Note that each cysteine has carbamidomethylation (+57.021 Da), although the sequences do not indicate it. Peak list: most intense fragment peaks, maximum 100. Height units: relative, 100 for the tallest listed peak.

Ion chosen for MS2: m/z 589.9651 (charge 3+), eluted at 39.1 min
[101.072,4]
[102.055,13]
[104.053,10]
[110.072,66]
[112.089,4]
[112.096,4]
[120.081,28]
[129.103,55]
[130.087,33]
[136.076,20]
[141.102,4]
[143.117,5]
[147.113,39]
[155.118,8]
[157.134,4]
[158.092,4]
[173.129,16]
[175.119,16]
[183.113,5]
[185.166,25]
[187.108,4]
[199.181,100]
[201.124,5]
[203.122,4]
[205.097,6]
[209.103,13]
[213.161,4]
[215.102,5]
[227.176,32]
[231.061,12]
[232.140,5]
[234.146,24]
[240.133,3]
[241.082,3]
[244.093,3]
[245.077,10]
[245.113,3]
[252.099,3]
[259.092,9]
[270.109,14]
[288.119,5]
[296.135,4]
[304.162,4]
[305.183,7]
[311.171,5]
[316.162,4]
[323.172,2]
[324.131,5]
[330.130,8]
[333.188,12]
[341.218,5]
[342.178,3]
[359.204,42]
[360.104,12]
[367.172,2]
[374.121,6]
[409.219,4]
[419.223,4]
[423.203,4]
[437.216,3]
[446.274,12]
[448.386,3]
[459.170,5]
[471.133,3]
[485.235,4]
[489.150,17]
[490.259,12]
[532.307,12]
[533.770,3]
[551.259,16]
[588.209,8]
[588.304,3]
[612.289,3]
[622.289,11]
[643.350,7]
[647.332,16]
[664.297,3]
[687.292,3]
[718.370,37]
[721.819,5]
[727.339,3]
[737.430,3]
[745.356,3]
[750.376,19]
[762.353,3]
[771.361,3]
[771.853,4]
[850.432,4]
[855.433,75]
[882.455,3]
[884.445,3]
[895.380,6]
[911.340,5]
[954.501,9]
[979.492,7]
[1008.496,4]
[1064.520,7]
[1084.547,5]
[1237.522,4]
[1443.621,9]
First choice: ILVDDEEVHADLNASK (99%)
Mods: none | Formula: C75H122N20O29 | Calculated mass: 1766.8687 Da | Backbone bonds with an ion: 12 of 15 | Protein: Sodium/glutamate symporter (TPE_0473, S6A800) | Position in protein: 192-207
Labelled peaks:
| m/z | ion |
|---|---|
| 147.113 | y1 |
| 234.146 | y2 |
| 305.183 | y3 |
| 419.223 | y4 |
| 532.307 | y5 |
| 647.332 | y6 |
| 718.370 | y7 |
| 855.433 | y8 |
| 954.501 | y9 |
| 664.297 | y12²⁺ |
| 721.819 | y13²⁺ |
| 771.361 | y14²⁺ |
| 227.176 | b2 |
| 129.103 | y1-H2O |
| 130.087 | y1-NH3 |
| 533.770 | y10-NH3²⁺ |
| 762.353 | y14-H2O²⁺ |
| 199.181 | a2 |
| 884.445 | p²⁺ |
| 185.166 | int(LV-CO) |
| 187.108 | int(VD-CO) |
| 209.103 | int(HA) |
| 213.161 | int(LV) |
| 215.102 | int(VD) |
| 231.061 | int(DD) |
| 241.082 | int(EE-H2O) |
| 245.077 | int(DE) |
| 259.092 | int(EE) |
| 324.131 | int(HAD) |
| 330.130 | int(VDD) |
| 360.104 | int(DDE) |
| 374.121 | int(DEE) |
| 437.216 | int(EVHA) |
| 459.170 | int(VDDE) |
| 489.150 | int(DDEE) |
| 102.055 | imm. E |
| 110.072 | imm. H |

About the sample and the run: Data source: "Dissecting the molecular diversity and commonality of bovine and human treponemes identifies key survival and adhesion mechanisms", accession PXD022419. Recorded for this sample: organism: Treponema pedis; material: cell pellet. The digesting enzyme was trypsin. The mass spectrometer used for acquisition was Q Exactive.